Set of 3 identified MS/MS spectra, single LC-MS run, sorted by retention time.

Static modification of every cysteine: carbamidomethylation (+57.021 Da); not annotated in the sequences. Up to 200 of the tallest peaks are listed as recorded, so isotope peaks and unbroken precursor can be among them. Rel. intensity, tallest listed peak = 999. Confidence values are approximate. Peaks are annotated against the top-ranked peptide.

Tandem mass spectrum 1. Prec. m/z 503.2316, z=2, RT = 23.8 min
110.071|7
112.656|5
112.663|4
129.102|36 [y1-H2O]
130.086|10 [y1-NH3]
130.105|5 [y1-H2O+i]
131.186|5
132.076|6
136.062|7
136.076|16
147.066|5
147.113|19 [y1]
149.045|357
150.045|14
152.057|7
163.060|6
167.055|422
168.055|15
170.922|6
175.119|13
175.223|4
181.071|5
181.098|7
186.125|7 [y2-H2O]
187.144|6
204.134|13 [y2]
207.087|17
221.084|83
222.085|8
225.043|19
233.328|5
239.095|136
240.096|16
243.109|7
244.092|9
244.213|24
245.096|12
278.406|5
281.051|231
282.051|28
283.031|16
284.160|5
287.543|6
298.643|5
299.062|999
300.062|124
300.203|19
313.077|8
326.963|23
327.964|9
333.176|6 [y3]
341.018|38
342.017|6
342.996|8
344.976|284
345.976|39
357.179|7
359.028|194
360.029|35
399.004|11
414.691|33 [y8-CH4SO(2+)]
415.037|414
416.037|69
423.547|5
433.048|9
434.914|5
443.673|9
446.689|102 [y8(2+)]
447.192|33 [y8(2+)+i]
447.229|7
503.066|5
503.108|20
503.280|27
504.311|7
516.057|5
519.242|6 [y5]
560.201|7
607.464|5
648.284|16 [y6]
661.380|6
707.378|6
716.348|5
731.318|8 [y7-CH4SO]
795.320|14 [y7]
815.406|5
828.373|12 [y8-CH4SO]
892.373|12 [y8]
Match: LPM[Oxidation]EGEEGK
Certainty: good, 90%
Competing matches: none
Formula: C41H68N10O17S | Calculated monoisotopic mass: 1004.4485 Da | Backbone bonds with an ion: 7 of 8 | Taxon: Entamoeba histolytica

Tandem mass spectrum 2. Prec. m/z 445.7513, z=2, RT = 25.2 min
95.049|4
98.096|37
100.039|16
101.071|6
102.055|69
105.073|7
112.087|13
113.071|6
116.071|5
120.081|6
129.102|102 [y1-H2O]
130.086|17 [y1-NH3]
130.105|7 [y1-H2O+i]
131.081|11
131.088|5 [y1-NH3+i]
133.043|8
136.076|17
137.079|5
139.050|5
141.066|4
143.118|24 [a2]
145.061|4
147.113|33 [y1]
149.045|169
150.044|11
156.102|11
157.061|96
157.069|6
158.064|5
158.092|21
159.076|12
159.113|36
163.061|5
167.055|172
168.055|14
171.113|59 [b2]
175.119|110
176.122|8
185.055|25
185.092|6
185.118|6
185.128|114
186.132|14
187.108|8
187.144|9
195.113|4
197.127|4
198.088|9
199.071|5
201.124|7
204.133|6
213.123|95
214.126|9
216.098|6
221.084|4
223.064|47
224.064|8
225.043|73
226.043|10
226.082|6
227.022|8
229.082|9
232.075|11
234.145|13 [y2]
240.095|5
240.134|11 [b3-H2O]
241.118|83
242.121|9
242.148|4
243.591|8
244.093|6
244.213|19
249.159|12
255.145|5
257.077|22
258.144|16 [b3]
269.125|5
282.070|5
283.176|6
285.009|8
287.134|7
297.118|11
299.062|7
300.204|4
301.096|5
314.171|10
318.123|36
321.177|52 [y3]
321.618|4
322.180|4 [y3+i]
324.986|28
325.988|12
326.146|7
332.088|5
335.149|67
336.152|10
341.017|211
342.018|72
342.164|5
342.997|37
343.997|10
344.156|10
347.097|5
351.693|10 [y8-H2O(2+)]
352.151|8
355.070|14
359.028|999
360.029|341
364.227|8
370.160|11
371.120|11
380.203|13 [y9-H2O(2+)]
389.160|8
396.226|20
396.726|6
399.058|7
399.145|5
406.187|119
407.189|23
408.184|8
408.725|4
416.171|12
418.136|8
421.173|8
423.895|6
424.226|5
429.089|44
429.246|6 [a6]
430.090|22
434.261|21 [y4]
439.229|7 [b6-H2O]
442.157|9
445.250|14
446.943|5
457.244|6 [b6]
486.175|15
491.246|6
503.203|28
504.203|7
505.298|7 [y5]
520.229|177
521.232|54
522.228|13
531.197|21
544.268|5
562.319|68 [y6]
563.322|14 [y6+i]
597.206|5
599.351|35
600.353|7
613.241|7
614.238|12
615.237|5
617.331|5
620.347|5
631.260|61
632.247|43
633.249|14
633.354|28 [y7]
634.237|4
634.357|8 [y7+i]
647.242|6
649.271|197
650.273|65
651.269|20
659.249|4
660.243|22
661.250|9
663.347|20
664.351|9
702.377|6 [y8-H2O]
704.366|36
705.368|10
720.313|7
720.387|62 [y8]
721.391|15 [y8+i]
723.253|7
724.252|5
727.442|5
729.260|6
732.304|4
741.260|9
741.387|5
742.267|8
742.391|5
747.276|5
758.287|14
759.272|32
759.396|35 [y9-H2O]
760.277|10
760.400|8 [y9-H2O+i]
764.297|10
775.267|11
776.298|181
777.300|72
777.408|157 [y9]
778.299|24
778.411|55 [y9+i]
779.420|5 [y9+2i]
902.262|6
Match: IGSAGAISSK
Certainty: good, 90%
Competing matches: none
Formula: C37H67N11O14 | Calculated monoisotopic mass: 889.4869 Da | Backbone bonds with an ion: 9 of 9 | Taxon: Entamoeba histolytica

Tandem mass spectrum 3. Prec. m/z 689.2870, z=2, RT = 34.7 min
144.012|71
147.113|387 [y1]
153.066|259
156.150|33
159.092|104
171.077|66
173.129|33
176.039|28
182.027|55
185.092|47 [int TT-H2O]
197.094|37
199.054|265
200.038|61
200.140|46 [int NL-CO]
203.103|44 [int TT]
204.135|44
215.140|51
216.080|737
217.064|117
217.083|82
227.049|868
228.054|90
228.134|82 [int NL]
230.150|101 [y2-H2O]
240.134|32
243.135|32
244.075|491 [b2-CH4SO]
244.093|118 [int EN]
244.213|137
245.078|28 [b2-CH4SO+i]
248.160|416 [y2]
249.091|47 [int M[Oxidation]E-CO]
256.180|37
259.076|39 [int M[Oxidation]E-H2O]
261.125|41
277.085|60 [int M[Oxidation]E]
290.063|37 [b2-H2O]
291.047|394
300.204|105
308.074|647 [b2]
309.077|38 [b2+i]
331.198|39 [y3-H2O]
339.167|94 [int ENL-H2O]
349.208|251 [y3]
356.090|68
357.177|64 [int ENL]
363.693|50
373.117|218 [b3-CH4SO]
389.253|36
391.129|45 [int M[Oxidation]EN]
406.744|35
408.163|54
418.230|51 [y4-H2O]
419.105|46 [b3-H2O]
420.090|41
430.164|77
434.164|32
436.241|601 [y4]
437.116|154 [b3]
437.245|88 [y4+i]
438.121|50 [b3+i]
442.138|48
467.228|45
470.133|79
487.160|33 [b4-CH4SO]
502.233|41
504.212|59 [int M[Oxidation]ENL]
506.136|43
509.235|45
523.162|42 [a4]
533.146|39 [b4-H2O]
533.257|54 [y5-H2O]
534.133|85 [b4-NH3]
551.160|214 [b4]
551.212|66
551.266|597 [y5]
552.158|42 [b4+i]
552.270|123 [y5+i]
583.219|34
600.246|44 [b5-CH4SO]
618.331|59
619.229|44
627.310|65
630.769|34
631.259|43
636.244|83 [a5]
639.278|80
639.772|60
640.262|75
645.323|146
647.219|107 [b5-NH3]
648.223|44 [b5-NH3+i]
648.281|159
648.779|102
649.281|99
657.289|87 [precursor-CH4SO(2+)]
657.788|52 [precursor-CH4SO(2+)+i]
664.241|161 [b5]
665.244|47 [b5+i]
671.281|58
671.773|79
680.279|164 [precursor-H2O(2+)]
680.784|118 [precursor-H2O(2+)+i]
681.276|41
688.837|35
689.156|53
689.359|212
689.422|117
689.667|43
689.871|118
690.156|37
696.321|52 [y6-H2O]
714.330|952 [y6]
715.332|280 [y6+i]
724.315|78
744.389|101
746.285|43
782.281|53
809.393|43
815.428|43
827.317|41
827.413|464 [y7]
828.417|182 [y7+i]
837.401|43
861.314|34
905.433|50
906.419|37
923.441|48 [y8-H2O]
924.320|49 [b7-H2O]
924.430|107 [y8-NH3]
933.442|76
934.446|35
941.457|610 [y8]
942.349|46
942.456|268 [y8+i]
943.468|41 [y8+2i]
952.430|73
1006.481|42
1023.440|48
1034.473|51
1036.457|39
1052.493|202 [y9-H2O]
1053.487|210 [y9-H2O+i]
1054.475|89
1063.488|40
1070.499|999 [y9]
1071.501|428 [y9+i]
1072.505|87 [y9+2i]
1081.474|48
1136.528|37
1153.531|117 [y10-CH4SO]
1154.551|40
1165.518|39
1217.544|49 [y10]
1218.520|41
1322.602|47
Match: CM[Oxidation]ENLYDSTTK
Certainty: firm, 99%
Competing matches: none
Formula: C55H88N14O23S2 | Calculated monoisotopic mass: 1376.5588 Da | Backbone bonds with an ion: 10 of 10 | Taxon: Entamoeba histolytica

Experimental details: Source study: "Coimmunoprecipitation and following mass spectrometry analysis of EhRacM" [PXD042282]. The sample was obtained from Entamoeba histolytica HM-1:IMSS. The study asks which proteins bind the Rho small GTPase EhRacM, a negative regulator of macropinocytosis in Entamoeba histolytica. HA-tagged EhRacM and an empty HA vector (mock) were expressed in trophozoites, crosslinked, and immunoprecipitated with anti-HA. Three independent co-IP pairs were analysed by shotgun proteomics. DSP crosslinking, anti-HA agarose immunoprecipitation, HA-peptide elution; SP3 cleanup, reduction/alkylation, on-bead trypsin digestion; nanoLC C18 reverse-phase, Orbitrap Fusion Lumos DDA with HCD; Mascot/Scaffold search. Sample details: strain: HM-1:IMSS; material: trophozoites; genotype: empty vector (pEhEx-HA mock); treatment: DSP crosslinking; medium: BIS medium; extract: anti-HA co-immunoprecipitation eluate. Enzymatic digestion was performed using trypsin. Acquired on Orbitrap Fusion Lumos.